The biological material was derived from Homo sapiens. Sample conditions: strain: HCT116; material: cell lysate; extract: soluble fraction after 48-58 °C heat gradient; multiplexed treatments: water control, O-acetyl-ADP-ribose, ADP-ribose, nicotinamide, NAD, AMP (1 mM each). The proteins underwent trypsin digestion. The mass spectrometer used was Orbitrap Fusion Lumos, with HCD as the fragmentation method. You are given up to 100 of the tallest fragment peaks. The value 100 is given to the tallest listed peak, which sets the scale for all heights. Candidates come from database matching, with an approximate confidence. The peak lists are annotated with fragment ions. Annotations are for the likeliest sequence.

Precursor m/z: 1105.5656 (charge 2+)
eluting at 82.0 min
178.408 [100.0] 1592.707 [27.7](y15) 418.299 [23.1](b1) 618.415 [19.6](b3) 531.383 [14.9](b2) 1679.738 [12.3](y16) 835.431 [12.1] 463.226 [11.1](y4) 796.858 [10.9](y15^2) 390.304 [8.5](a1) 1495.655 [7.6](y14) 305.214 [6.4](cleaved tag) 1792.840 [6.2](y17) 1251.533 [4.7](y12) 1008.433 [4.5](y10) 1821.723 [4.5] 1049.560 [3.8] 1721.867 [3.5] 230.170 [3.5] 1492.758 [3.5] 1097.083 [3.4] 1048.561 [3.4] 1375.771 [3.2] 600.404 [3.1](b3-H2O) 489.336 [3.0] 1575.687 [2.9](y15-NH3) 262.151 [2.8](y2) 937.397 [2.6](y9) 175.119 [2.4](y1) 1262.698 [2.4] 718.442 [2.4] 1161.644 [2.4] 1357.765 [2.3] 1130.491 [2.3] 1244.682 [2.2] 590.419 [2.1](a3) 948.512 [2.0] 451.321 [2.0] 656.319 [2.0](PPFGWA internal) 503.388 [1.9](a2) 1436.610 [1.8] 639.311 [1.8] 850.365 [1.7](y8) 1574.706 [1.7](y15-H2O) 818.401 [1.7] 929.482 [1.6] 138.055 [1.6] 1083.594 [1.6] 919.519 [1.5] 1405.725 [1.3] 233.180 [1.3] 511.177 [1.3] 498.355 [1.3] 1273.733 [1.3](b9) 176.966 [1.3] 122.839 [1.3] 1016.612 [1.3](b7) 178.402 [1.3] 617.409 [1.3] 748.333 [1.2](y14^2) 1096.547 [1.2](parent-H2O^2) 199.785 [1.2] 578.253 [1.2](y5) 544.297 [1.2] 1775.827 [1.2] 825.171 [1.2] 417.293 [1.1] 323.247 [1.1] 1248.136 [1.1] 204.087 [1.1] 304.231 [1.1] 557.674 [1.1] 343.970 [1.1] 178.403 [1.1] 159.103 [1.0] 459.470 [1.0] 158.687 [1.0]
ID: [+304.2071]-LLSPPFGWASGSQDSNSR
Certainty: almost certain
Molecular formula: C91[13C]7H149N25[15N]2O31 | Calculated monoisotopic mass: 2209.1088 Da | Precursor error: +3.5 ppm | Cleavages seen: 13 of 17 | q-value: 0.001 | Taxon: Homo sapiens | Order not shown by the fragments: P5-F6, G11-Q13, S15-N16